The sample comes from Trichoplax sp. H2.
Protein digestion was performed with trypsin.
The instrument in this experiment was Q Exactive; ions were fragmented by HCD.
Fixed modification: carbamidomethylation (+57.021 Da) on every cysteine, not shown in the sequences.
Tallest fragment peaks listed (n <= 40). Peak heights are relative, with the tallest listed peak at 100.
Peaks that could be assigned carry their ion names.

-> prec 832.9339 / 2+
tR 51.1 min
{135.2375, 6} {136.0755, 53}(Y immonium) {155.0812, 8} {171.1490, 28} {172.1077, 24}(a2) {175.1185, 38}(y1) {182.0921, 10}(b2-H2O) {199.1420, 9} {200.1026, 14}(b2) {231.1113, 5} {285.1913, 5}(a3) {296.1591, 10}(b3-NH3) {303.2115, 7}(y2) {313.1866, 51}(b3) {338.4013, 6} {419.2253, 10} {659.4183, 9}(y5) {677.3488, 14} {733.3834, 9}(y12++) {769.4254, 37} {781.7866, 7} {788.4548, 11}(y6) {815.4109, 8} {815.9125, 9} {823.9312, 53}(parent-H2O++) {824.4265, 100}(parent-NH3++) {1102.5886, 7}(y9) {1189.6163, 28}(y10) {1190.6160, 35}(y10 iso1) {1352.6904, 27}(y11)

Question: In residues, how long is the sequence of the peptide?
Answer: 14 residues in total.

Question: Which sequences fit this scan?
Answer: {"QALYSANEEEVKKR": 0.99}

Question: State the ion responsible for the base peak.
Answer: m/z 824.4265: parent-NH3++, the whole peptide after loss of ammonia.

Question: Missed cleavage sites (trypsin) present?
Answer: 2, after K12 and K13.